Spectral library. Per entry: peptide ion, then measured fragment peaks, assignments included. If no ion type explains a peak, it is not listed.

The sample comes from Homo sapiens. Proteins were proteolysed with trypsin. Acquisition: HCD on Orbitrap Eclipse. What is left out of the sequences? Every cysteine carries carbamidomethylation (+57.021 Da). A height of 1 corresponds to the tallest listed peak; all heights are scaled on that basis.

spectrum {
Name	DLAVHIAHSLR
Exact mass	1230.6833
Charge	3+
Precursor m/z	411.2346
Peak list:
175.119/0.175 [y1]
201.123/1.000 [a2]
229.118/0.159 [b2]
237.134/0.112 [internal-VH]
308.172/0.183 [internal-AVH]
417.240/0.516 [y7^2]
466.776/0.125 [y8^2]
502.295/0.214 [y9^2]
512.292/0.192 [y4]
583.333/0.519 [y5]
696.417/0.505 [y6]
}
Estimated probability: 99%

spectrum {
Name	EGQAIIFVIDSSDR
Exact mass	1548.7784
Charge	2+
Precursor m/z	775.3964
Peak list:
120.081/0.325 [F immonium]
175.120/0.384 [y1]
297.120/0.480 [b3-H2O]
315.130/0.178 [b3]
368.156/0.368 [b4-H2O]
386.167/0.352 [b4]
464.206/0.243 [y4]
579.233/0.214 [y5]
692.317/0.470 [y6]
791.394/0.236 [y7]
938.456/0.837 [y8]
1051.537/1.000 [y9]
1164.617/0.399 [y10]
1235.664/0.285 [y11]
}
Estimated probability: 99%

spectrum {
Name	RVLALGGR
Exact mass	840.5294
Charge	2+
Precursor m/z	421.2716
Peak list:
157.108/0.182 [y1-H2O]
158.092/0.285 [y1-NH3]
175.118/0.534 [y1]
215.114/0.107 [y2-NH3]
239.148/0.077 [b2-NH3]
272.136/0.203 [y3-NH3]
289.159/0.087 [y3]
402.247/0.087 [y4]
412.759/1.000 [prec-NH3^2]
440.298/0.172 [b4]
473.282/0.126 [y5]
525.388/0.086 [a5]
553.379/0.146 [b5]
569.344/0.073 [y6-NH3]
586.367/0.482 [y6]
593.375/0.064 [b6-NH3]
610.409/0.121 [b6]
639.432/0.084 [a7]
667.425/0.139 [b7]
668.412/0.119 [y7-NH3]
685.433/0.523 [y7]
}
Estimated probability: 99%

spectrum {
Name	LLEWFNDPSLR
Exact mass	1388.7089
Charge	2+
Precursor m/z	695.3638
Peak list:
120.081/0.389 [F immonium]
199.181/0.556 [a2]
227.175/0.388 [b2]
472.291/1.000 [y4]
701.358/0.473 [y6]
848.426/0.717 [y7]
1034.496/0.453 [y8]
1163.559/0.354 [y9]
}
Estimated probability: 99%